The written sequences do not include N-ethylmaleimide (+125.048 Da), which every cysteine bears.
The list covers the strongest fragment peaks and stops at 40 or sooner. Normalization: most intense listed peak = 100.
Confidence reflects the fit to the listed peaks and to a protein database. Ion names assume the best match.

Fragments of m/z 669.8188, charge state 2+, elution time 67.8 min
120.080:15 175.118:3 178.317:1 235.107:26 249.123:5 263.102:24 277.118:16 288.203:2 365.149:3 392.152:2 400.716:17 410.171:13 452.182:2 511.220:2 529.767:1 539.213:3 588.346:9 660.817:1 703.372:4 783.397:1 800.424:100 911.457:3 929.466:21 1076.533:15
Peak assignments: 175.118 = y1 +R; 288.203 = y2 +L; 588.346 = y5 +SNV; 703.372 = y6 +D; 800.424 = y7 +P; 400.716 = y7²⁺; 929.466 = y8 +E; 1076.533 = y9 +F; 263.102 = b2 +DF; 410.171 = b3 +F; 539.213 = b4 +E; 783.397 = y7-NH3; 911.457 = y8-H2O; 529.767 = y9-H2O²⁺; 235.107 = a2; 511.220 = a4; 660.817 = parent-H2O²⁺; 249.123 = int. FE-CO; 277.118 = int. FE; 120.080 = imm F
Shortlist:
#1 DFFEPDSNVLR [near certain]
Modifications: none; Monoisotopic mass: 1337.6252 Da; Precursor mass error: -1.6 ppm; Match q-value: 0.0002

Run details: The study covers Yarrowia lipolytica and Rhodotorula toruloides. Conditions of this sample: strain: IFO0880; material: cells; method: label-free data-dependent acquisition, Orbitrap Fusion Lumos. Enzyme: trypsin. Fragmentation method: HCD.